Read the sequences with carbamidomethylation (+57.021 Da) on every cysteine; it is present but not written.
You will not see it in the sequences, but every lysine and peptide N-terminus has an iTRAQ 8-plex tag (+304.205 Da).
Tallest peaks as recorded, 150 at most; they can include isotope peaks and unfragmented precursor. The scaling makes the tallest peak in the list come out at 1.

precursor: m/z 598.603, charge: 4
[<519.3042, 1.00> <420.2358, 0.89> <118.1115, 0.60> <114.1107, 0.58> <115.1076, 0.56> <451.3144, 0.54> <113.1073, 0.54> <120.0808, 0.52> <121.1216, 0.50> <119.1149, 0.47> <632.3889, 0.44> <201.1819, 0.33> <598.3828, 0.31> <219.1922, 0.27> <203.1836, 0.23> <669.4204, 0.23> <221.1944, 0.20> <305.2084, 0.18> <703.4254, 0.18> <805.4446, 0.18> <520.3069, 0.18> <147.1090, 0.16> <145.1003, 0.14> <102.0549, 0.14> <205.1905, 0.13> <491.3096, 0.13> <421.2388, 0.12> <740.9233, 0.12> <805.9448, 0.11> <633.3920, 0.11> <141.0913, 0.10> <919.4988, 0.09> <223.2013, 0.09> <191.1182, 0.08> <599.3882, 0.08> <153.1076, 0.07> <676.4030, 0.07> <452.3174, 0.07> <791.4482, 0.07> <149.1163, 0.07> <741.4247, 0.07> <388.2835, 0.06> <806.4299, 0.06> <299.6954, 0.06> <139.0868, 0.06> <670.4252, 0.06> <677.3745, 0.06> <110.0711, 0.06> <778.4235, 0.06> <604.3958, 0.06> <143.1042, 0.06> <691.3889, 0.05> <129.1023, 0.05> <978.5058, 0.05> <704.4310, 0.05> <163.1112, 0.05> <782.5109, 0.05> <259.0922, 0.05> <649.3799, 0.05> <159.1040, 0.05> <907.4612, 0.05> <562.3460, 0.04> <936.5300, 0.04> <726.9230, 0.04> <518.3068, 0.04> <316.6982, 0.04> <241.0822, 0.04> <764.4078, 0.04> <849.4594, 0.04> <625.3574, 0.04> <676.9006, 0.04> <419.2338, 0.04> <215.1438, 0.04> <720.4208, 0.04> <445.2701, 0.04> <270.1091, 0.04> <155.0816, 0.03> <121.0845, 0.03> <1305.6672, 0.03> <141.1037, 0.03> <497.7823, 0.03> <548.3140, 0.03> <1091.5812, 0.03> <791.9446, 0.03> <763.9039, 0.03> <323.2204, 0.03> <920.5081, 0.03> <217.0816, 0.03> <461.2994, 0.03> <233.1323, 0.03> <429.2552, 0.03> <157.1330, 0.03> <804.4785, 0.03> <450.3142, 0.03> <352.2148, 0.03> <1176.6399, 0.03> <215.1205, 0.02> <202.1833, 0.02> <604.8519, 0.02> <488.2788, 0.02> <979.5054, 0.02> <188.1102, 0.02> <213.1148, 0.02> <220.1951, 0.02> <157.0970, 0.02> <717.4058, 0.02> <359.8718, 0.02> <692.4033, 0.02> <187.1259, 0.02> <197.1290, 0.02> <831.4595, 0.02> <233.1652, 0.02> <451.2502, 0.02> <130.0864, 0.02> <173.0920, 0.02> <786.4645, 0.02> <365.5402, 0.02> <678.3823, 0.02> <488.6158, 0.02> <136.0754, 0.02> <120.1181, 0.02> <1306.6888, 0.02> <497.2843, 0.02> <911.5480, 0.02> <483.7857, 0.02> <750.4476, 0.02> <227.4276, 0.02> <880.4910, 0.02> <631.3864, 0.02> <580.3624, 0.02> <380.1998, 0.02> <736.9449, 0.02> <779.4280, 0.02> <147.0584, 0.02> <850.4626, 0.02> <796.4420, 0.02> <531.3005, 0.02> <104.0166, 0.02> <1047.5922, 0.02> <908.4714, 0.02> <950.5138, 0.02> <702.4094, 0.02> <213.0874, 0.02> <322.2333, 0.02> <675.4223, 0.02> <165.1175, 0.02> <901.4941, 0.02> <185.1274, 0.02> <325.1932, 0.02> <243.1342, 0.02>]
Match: DVIATDKEEIAFK
How sure: 0.99
Could also be: none
Monoisotopic mass: 2390.3825 Da
Matched intensity: 64%
Bond coverage: 12 of 12
Order taken from the database: none
Annotated peaks: 102.0549 imm(E); 113.1073 reporter ion; 114.1107 reporter ion; 115.1076 reporter ion; 118.1115 reporter ion; 119.1149 reporter ion; 120.1181 reporter ion; 121.1216 reporter ion; 155.0816 internal-AT-H2O; 157.1330 internal-IA-CO; 173.0920 internal-AT; 185.1274 internal-IA; 217.0816 internal-TD; 241.0822 internal-EE-H2O; 243.1342 internal-EI; 259.0922 internal-EE; 299.6954 y2(2+); 305.2084 intact tag; 420.2358 b1; 421.2388 b1+i; 451.3144 y1; 452.3174 y1+i; 491.3096 a2; 519.3042 b2; 520.3069 b2+i; 562.3460 internal-KE; 604.3958 a3; 632.3889 b3; 633.3920 b3+i; 649.3799 internal-TDK; 669.4204 y3; 670.4252 y3+i; 676.4030 b7(2+); 676.9006 b7(2+)+i; 677.3745 internal-DKE; 678.3823 internal-DKE+i; 691.3889 internal-KEE; 703.4254 b4; 704.4310 b4+i; 720.4208 internal-ATDK; 736.9449 y7(2+); 740.9233 b8(2+); 741.4247 b8(2+)+i; 778.4235 internal-TDKE; 779.4280 internal-TDKE+i; 782.5109 y4; 786.4645 b5-H2O; 796.4420 b9-H2O(2+); 804.4785 b5; 805.4446 b9(2+); 805.9448 b9(2+)+i; 901.4941 b6-H2O; 911.5480 y5; 919.4988 b6; 920.5081 b6+i

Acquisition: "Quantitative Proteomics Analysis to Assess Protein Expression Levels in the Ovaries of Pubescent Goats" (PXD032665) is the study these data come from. Organism of origin: Capra hircus. Sample details: strain: Anhui white goat; material: ovary; itraq mix: prepubertal and pubertal ovaries. Proteins were proteolysed with trypsin. Instrument of acquisition: Q Exactive HF.